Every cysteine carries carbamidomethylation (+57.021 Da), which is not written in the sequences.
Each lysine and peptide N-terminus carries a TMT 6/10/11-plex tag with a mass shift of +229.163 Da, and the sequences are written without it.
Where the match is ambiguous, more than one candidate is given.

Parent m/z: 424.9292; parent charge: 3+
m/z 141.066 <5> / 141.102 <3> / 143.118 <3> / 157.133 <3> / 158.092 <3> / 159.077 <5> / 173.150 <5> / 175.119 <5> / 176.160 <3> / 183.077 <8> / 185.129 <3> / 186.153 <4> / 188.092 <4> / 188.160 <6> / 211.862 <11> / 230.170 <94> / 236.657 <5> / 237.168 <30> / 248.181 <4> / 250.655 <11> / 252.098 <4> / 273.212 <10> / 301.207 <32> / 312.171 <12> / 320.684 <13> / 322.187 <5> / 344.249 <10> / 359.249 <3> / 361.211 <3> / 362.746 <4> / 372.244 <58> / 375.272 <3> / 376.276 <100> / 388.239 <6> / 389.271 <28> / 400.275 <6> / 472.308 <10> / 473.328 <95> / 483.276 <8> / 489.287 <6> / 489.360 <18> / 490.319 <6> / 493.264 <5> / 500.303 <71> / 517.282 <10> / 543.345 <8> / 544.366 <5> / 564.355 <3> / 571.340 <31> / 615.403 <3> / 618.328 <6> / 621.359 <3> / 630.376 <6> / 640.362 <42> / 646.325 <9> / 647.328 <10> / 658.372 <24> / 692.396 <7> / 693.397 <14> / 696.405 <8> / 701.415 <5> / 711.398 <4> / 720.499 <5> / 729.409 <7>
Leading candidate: AAQASAAPK
Estimated probability: 99%
Competing matches: none close
Molecular formula: C50[13C]8H99N13[15N]2O16
Calculated monoisotopic mass: 1271.7603 Da
Cleavages seen: 8 of 8
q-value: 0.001
Measured neutral mass: 1271.766 Da
Peptide ends: one end was not made by the enzyme
Stretches of unproven order: none
Identified fragments:
m/z 141.066 <5> (internal AS-H2O) / 141.102 <3> (?) / 143.118 <3> (?) / 157.133 <3> (?) / 158.092 <3> (?) / 159.077 <5> (internal AS) / 173.150 <5> (?) / 175.119 <5> (?) / 176.160 <3> (?) / 183.077 <8> (?) / 185.129 <3> (?) / 186.153 <4> (?) / 188.092 <4> (?) / 188.160 <6> (?) / 211.862 <11> (?) / 230.170 <94> (whole tag) / 236.657 <5> (?) / 237.168 <30> (y2++) / 248.181 <4> (?) / 250.655 <11> (?) / 252.098 <4> (?) / 273.212 <10> (a1+) / 301.207 <32> (b1+) / 312.171 <12> (?) / 320.684 <13> (?) / 322.187 <5> (?) / 344.249 <10> (a2+) / 359.249 <3> (y1-NH3+) / 361.211 <3> (?) / 362.746 <4> (?) / 372.244 <58> (b2+) / 375.272 <3> (?) / 376.276 <100> (y1+) / 388.239 <6> (?) / 389.271 <28> (?) / 400.275 <6> (?) / 472.308 <10> (a3+) / 473.328 <95> (y2+) / 483.276 <8> (b3-NH3+) / 489.287 <6> (?) / 489.360 <18> (?) / 490.319 <6> (?) / 493.264 <5> (?) / 500.303 <71> (b3+) / 517.282 <10> (?) / 543.345 <8> (a4+) / 544.366 <5> (y3+) / 564.355 <3> (?) / 571.340 <31> (b4+) / 615.403 <3> (y4+) / 618.328 <6> (?) / 621.359 <3> (?) / 630.376 <6> (a5+) / 640.362 <42> (b5-H2O+) / 646.325 <9> (?) / 647.328 <10> (?) / 658.372 <24> (b5+) / 692.396 <7> (?) / 693.397 <14> (?) / 696.405 <8> (?) / 701.415 <5> (a6+) / 711.398 <4> (b6-H2O+) / 720.499 <5> (?) / 729.409 <7> (b6+)

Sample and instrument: Sample from Mus musculus. Liver lysed in urea/CHAPS buffer, desalted, TMT-10-plex labelled; nano-UPLC (C18, 150 min gradient) on Q Exactive HF; search against mouse UniProt in ProteomeDiscoverer 2.2. Recorded for this sample: material: liver. For digestion, trypsin was used. Spectra were acquired on Q Exactive HF.